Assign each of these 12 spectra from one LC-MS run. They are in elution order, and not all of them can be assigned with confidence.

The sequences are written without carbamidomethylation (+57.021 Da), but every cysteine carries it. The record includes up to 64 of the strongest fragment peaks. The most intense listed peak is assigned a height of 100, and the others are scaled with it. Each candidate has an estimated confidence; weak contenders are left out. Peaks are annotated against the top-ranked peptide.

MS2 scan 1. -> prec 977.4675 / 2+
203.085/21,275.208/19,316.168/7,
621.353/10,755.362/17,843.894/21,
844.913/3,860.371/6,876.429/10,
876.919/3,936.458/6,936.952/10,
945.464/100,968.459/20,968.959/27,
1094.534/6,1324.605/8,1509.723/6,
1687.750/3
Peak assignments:
mz,ion
203.085,b2
275.208,y2
316.168,b3
755.362,y14^2
860.371,b8
876.429,y16^2
945.464,precursor-64^2
968.459,precursor-18^2
968.959,precursor-17^2
1324.605,y12
1509.723,y14
Likeliest peptide: MALEGKDDNEM(ox)GTTAVKK (fairly confident)
Elemental formula: C79H136N22O31S2 | Intensity explained: 80% | Backbone bonds with an ion: 6 of 17

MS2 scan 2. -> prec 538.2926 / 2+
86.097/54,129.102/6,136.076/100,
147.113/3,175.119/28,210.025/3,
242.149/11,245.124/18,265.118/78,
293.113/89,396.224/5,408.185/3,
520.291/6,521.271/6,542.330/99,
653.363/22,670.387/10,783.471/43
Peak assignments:
mz,ion
86.097,immonium L/I
129.102,y1-18
136.076,immonium Y
147.113,y1
242.149,int(IQ)
265.118,a2
293.113,b2
396.224,int(PAAGV)
542.330,y6
653.363,y7-17
670.387,y7
783.471,y8
Likeliest peptide: YEIQPAAGVK (fairly confident)
Elemental formula: C49H78N12O15 | Intensity explained: 89% | Backbone bonds with an ion: 4 of 9

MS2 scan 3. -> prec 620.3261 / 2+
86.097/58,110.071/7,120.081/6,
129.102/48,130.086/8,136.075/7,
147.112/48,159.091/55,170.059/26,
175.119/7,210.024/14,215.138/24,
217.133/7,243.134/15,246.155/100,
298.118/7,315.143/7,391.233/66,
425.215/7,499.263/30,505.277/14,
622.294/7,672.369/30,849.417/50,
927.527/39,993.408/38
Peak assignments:
mz,ion
86.097,immonium L/I
110.071,immonium H
120.081,immonium F
129.102,y1-18
130.086,y1-17
147.112,y1
215.138,a2
243.134,b2
391.233,y3
425.215,b7^2
499.263,y8^2
505.277,y4
622.294,b5
849.417,b7
Likeliest peptide: LENHQLNPFK (confident)
Elemental formula: C56H86N16O16 | Intensity explained: 54% | Backbone bonds with an ion: 5 of 9

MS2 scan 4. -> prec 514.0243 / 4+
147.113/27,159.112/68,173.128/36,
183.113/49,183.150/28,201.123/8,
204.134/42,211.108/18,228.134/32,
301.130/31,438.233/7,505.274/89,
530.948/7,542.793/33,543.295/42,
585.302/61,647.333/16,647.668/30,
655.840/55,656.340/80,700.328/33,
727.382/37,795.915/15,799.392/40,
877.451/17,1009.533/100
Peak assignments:
mz,ion
147.113,y1
173.128,a2
183.113,b2-18
201.123,b2
211.108,y3-17^2
301.130,int(YH)
438.233,y3
505.274,y8^2
530.948,y13^3
585.302,y4
647.333,y16^3
647.668,y16^3 iso1
700.328,y5
727.382,y12^2
795.915,y13^2
799.392,y6
877.451,y14^2
1009.533,y8
Likeliest peptide: LSVYHSQTKPLVDFYQK (confident)
Elemental formula: C96H145N23O27 | Intensity explained: 62% | Backbone bonds with an ion: 11 of 16

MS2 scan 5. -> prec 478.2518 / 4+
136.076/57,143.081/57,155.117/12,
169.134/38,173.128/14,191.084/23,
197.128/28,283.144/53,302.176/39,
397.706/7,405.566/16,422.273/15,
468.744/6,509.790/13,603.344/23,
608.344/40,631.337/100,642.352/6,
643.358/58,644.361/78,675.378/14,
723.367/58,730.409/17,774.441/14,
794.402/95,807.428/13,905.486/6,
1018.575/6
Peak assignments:
mz,ion
397.706,y7^2
422.273,y3
603.344,a5
608.344,y5
631.337,b5
723.367,y6
730.409,b6
794.402,y7
Likeliest peptide: VMRPFVEGSIADADFKK (fairly confident)
Elemental formula: C86H136N22O25S | Intensity explained: 39% | Backbone bonds with an ion: 6 of 16

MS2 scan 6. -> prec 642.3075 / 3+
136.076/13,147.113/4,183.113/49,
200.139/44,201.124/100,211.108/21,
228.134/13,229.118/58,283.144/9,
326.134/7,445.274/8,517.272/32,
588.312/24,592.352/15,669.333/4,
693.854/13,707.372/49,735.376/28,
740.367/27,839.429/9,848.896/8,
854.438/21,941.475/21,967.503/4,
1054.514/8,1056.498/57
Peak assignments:
mz,ion
136.076,immonium Y
147.113,y1
201.124,a2
211.108,b2-18
228.134,int(GAV)
229.118,b2
669.333,y6
693.854,y15^2
740.367,y7
839.429,y8
848.896,y17^2
967.503,y10
1054.514,y11
Likeliest peptide: VEFYGFGASGAVAADAQHK (fairly confident)
Elemental formula: C87H125N23O27 | Intensity explained: 44% | Backbone bonds with an ion: 8 of 18

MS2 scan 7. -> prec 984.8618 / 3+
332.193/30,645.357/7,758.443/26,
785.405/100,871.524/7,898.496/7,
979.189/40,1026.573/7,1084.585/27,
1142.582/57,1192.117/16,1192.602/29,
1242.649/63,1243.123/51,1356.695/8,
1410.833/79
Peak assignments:
mz,ion
645.357,b12-17^2
785.405,y7
898.496,y8
979.189,precursor-17^3
1026.573,y9
1084.585,b20^2
1142.582,y21^2
1192.117,y22^2
1242.649,y23^2
Likeliest peptide: KLNLTVSSLNHVETGAFDKLPGHTFAR (tentative)

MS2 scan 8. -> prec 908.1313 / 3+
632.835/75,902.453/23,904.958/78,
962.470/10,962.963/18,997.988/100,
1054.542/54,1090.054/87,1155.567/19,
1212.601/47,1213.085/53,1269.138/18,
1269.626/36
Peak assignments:
mz,ion
632.835,y11^2
902.453,precursor-17^3
904.958,y17^2
962.470,y18^2
962.963,y18^2 iso1
997.988,y19^2
1054.542,y20^2
1090.054,y21^2
1155.567,y22^2
1212.601,y23^2
1269.138,y24^2
Likeliest peptide: GKLNMAIADGSVSVDGREIYTAEGLR (fairly confident)
Elemental formula: C115H192N34O40S | Intensity explained: 86% | Backbone bonds with an ion: 9 of 25

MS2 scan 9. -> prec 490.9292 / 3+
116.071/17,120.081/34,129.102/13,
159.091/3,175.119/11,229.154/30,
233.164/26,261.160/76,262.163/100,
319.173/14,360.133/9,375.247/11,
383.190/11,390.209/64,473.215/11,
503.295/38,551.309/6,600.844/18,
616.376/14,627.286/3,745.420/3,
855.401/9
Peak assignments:
mz,ion
175.119,y1
319.173,y3
360.133,b3
383.190,int(PGVE)
390.209,y4
473.215,b4
503.295,y5
616.376,y6
627.286,b6
745.420,y7
855.401,b8
Likeliest peptide: ACQLPGVELLASGR (confident)
Elemental formula: C62H107N19O20S | Intensity explained: 36% | Backbone bonds with an ion: 9 of 13

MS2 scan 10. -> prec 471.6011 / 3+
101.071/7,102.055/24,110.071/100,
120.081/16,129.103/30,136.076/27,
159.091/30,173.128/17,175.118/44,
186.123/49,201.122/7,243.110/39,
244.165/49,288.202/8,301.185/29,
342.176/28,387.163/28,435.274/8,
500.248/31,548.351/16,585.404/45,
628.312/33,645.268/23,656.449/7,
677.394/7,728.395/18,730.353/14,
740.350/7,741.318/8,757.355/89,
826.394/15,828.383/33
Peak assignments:
mz,ion
101.071,immonium Q
102.055,immonium E
175.118,y1
288.202,y2
387.163,b3
500.248,b4
585.404,y5
628.312,b5
656.449,y6
757.355,b6
828.383,b7
Likeliest peptide: RDDLQEAIALLR (confident)
Elemental formula: C60H105N19O20 | Intensity explained: 39% | Backbone bonds with an ion: 7 of 11

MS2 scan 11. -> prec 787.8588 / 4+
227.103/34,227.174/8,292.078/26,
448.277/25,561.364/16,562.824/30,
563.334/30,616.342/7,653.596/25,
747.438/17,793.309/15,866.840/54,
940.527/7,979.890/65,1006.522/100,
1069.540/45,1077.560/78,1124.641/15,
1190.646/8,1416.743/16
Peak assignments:
mz,ion
227.103,int(PE)
292.078,b2
448.277,y4
561.364,y5
653.596,b15^3
747.438,y6
793.309,b12^2
866.840,b13^2
979.890,b15^2
1006.522,y9
1077.560,y10
1190.646,y11
1416.743,y13
Likeliest peptide: MCENPTEEDRHWFPEIAGSDWLSTIK (fairly confident)
Elemental formula: C138H202N36O45S2 | Intensity explained: 77% | Backbone bonds with an ion: 9 of 25

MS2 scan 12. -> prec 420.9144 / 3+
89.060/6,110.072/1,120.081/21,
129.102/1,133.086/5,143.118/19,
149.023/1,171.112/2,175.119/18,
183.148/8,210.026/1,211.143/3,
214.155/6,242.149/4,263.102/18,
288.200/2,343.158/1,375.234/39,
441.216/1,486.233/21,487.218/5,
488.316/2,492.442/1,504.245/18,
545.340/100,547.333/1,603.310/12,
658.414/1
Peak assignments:
mz,ion
120.081,immonium F
143.118,int(IG-28)
171.112,int(IG)
175.119,y1
214.155,a2
242.149,b2
263.102,int(FD)
288.200,y2
375.234,y3
486.233,b4-18
487.218,b4-17
488.316,y4
504.245,b4
545.340,y5
603.310,b5
658.414,y6
Likeliest peptide: QIFDVIGLSLR (confident)
Elemental formula: C58H97N15O16 | Intensity explained: 90% | Backbone bonds with an ion: 8 of 10

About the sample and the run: Species of origin: Pseudomonas putida KT2440. Sample conditions: strain: PaW85 (KT2440 isogenic); material: whole cells; genotype: truA deletion; medium: M9 glucose + casamino acids; time: mid-log phase. Digest: trypsin. Mass spectrometer used: LTQ Orbitrap XL.